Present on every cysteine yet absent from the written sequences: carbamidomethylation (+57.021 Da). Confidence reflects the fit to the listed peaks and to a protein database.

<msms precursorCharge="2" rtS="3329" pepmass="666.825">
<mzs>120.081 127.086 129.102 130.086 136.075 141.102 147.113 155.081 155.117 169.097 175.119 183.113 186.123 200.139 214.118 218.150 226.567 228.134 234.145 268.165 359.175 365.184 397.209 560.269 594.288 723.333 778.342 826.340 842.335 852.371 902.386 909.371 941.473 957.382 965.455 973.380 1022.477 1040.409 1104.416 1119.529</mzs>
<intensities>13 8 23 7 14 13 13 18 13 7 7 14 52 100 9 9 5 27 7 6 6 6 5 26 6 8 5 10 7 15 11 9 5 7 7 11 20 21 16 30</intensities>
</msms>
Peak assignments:
ion	m/z
y1 +K	147.113
y2 +A	218.150
y5 +FND	594.288
y6 +E	723.333
y7 +E	852.371
y8 +I	965.455
y9 +G	1022.477
y10 +P	1119.529
y10^2	560.269
b2 +NV	214.118
y1-H2O	129.102
y1-NH3	130.086
y2-H2O	200.139
a2	186.123
internal PGI	268.165
internal PGIE	397.209
immonium F	120.081
Best hit: NVPGIEEFNDAK
Match probability: 99%
Calculated mass: 1331.6357 Da
Share of listed intensity explained: 58%
Backbone bonds with an ion: 8 of 11
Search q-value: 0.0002
Probable second peptide in the scan: NIMM[Oxidation]TNMDMSK, charge 2, m/z 666.28; its peaks: b2 228.134, y2 234.145, b3 359.175, y3 365.184, y7 826.340, y8 973.380, y9 1104.416

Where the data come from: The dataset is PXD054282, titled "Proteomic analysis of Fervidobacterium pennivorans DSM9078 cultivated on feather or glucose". Biological source: Fervidobacterium pennivorans DSM 9078. Experimental condition: strain: DSM 9078; genome: CP003260. Enzymatic digestion was performed using trypsin. Tandem mass spectra were obtained on Orbitrap Exploris 480.